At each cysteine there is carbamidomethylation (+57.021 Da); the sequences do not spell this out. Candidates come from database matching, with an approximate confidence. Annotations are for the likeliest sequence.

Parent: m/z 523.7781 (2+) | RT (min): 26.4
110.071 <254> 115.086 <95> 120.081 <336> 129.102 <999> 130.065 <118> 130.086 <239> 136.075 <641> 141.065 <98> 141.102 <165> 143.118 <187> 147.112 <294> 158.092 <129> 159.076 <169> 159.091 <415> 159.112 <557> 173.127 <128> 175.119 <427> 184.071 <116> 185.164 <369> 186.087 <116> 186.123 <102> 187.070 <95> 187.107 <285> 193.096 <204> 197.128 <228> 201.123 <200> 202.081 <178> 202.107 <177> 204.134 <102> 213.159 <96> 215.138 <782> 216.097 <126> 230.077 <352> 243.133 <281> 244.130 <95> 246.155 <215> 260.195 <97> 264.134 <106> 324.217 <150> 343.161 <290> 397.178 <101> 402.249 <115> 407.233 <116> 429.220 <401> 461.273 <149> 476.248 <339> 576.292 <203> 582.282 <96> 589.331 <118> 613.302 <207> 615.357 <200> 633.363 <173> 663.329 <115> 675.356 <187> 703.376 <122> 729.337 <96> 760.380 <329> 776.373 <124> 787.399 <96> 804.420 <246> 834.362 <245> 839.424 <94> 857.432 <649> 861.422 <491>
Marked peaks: y1+ = 175.119 | y2+ = 246.155 | y4+ = 476.248 | y5+ = 589.331 | y6+ = 703.376 | y7+ = 804.420 | b2+ = 243.133 | y1-NH3+ = 158.092 | y7-NH3+ = 787.399 | a2+ = 215.138
Rank 1: ELTNITEAR
How sure: high
Mass error: +1.2 ppm
Protein: Nudix hydrolase domain-containing protein (PHATRDRAFT_35623, B7FYT0)
Measured neutral mass: 1045.542 Da
Residues whose order the peaks leave open: E1-L2, T6-E7

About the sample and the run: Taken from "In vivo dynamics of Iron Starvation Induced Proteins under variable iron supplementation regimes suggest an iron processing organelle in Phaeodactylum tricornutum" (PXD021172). The sample material stems from Phaeodactylum tricornutum. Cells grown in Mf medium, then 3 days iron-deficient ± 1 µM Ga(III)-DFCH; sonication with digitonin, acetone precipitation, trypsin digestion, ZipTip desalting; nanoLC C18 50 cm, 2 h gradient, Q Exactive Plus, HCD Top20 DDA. Digestion enzyme: trypsin. What were the spectra measured on? Q Exactive Plus.